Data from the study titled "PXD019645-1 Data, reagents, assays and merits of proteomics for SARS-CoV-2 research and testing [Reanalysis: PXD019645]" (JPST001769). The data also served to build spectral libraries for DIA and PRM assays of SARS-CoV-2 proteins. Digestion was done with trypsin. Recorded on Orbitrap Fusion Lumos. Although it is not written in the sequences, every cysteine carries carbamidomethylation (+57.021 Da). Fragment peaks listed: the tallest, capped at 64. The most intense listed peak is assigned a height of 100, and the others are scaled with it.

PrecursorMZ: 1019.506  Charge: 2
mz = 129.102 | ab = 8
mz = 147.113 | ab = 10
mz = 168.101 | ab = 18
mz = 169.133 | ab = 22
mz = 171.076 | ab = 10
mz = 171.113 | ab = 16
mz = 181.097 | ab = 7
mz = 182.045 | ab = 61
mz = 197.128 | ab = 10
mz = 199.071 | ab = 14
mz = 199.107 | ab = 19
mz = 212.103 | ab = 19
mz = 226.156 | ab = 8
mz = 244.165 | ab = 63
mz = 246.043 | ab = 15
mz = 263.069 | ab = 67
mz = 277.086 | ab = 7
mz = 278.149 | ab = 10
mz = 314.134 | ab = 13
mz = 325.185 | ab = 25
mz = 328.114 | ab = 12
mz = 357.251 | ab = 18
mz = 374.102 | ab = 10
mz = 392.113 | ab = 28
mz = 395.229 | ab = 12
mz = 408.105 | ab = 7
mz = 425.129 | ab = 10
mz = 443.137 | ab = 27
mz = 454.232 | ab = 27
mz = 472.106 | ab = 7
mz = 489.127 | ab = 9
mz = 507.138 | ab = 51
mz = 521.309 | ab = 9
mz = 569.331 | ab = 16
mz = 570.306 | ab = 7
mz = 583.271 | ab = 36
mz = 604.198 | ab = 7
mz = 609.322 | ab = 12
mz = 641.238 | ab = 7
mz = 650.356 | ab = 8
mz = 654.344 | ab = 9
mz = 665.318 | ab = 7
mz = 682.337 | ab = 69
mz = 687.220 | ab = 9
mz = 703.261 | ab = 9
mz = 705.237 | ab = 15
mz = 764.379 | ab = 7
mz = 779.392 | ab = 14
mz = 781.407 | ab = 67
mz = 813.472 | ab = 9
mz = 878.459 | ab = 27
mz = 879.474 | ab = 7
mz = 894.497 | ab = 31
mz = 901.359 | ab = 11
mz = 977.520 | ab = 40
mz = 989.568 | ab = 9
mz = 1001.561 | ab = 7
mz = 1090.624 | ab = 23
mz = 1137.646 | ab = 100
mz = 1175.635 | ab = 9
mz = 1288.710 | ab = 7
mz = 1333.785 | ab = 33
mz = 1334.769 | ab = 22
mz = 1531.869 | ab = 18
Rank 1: DM[Oxidation]EDPTPVPNIEEVVLPK [very strong, 99%]
Monoisotopic mass: 2036.9976 Da
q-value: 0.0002
Order taken from the database: D1-M2, P7-V8, P9-I11, E12-V15
Ions assigned:
- 129.102: y1-H2O
- 147.113: y1
- 199.071: b2-CH4SO
- 226.156: y2-H2O
- 244.165: y2
- 263.069: b2
- 314.134: int. DPT
- 325.185: int. PNI
- 328.114: b3-CH4SO
- 357.251: y3
- 374.102: b3-H2O
- 392.113: b3
- 395.229: int. PTPV
- 443.137: b4-CH4SO
- 454.232: int. PNIE
- 489.127: b4-H2O
- 507.138: b4
- 521.309: int. PVPNI
- 569.331: y10++
- 583.271: int. PNIEE
- 604.198: b5
- 641.238: b6-CH4SO
- 682.337: int. PNIEEV
- 687.220: b6-H2O
- 705.237: b6
- 813.472: y7
- 879.474: y16-H2O++
- 901.359: b8
- 1137.646: y10
- 1333.785: y12
- 1531.869: y14